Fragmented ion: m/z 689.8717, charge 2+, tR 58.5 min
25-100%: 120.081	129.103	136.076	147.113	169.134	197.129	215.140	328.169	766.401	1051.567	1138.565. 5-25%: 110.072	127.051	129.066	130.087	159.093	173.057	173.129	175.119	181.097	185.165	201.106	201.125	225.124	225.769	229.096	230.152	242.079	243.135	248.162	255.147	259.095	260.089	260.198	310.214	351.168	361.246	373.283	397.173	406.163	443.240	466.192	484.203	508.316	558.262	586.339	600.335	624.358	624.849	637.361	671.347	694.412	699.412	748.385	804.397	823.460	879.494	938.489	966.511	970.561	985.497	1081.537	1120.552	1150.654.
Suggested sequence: MPVLDEASYLLK
Probability: 90%
Could also be: none found
Elemental formula: C63H103N13O19S; Error: +5.4 ppm; Bond coverage: 9 of 11; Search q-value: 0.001; Precursor neutral mass: 1377.729 Da
Marked peaks: 129.103 is y1-H2O, 130.087 is y1-NH3, 136.076 is Y immonium, 147.113 is y1, 201.106 is a2, 229.096 is b2, 260.198 is y2, 310.214 is internal PVL, 328.169 is b3, 373.283 is y3, 624.358 is y11^2+, 694.412 is y6, 823.460 is y7, 938.489 is y8, 1051.567 is y9, 1150.654 is y10

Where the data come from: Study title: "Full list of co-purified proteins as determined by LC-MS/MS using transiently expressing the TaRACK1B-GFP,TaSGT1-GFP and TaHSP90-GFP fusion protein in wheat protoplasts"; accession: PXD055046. The sample was sourced from Triticum aestivum. Recorded for this sample: material: protoplasts; genotype: transient expression of TaSGT1-GFP; treatment: bait TaSGT1-GFP; time: 16 h after transfection; extract: immunoprecipitation eluate. The enzyme used for digestion was trypsin. Peptide fragmentation: HCD.